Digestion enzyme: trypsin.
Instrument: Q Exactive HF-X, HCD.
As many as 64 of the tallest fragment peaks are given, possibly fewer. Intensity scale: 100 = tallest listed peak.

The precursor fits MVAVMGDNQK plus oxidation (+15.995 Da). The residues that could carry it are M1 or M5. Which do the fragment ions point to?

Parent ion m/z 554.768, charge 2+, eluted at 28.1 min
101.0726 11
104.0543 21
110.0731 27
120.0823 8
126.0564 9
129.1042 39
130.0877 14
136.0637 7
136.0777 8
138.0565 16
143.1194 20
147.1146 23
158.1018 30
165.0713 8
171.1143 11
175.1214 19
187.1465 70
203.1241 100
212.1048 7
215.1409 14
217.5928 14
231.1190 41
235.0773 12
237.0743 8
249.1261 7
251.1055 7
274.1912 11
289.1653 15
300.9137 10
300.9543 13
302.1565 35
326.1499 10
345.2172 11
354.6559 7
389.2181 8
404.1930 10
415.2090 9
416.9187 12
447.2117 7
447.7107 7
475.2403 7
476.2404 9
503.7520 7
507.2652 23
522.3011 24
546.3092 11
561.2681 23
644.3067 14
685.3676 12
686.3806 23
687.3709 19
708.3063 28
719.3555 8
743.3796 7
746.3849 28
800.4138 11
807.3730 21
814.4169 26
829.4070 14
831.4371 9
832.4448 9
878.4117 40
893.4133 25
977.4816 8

Placement on M5 fits b2 at 231.1190, b3 at 302.1565 and y8 at 878.4117; placement on M1 does not. Site: M5. Peptide: MVAVM(ox)GDNQK.

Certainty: 0.99
Peaks accounted for: {"101.0726": "imm. Q", "104.0543": "imm. M", "129.1042": "y1-H2O", "130.0877": "y1-NH3", "147.1146": "y1", "203.1241": "a2", "231.1190": "b2", "302.1565": "b3", "354.6559": "y6^2", "389.2181": "y3", "404.1930": "y7^2", "561.2681": "y5", "644.3067": "y6-CH4SO", "708.3063": "y6", "743.3796": "y7-CH4SO", "807.3730": "y7", "814.4169": "y8-CH4SO", "878.4117": "y8", "977.4816": "y9"}